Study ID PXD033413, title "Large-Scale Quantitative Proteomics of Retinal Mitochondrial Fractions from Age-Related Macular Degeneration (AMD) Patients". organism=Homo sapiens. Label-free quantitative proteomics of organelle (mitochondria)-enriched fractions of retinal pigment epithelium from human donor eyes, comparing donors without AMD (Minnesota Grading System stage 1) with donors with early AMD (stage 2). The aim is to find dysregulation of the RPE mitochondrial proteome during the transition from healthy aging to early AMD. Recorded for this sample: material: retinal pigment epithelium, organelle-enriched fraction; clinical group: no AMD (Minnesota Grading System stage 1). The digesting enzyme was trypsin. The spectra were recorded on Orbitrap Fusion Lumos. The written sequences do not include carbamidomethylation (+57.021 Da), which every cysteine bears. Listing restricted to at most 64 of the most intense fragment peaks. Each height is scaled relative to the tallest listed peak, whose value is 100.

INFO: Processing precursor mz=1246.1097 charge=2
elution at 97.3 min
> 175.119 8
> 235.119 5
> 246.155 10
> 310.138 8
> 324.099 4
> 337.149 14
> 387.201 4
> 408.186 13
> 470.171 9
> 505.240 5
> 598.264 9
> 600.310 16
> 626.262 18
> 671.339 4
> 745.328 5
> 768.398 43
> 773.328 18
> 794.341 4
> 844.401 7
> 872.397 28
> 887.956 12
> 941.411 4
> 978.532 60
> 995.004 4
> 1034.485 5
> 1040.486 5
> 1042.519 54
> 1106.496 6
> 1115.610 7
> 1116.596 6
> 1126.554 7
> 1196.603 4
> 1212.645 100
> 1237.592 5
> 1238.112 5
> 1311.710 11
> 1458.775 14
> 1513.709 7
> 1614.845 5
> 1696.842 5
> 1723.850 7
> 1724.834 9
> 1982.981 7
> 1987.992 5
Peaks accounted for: 175.119 y1, 235.119 int. PH, 246.155 y2, 310.138 int. PPD, 337.149 b3, 408.186 b4, 470.171 int. PPDC, 505.240 b5, 600.310 y6, 626.262 int. PPDCGV, 671.339 y7, 768.398 y8, 887.956 y17++, 978.532 y10, 1042.519 y20++, 1115.610 y11, 1126.554 y22++, 1212.645 y12, 1237.592 precursor-NH3++, 1311.710 y13, 1458.775 y14, 1513.709 b14, 1614.845 y16, 1723.850 b16
Potential peptides:
1. (-17.03)-QQPAPPDCGVFVPHPLPAPAGEAR, 0.99
Theoretical neutral mass: 2490.2114 Da | Bonds covered: 16 of 23 | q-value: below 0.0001 | Protein's organism: Homo sapiens | Order not fixed by the main ion series: Q1-Q2, P6-D7, G9-V10, P15-L16, P19-E22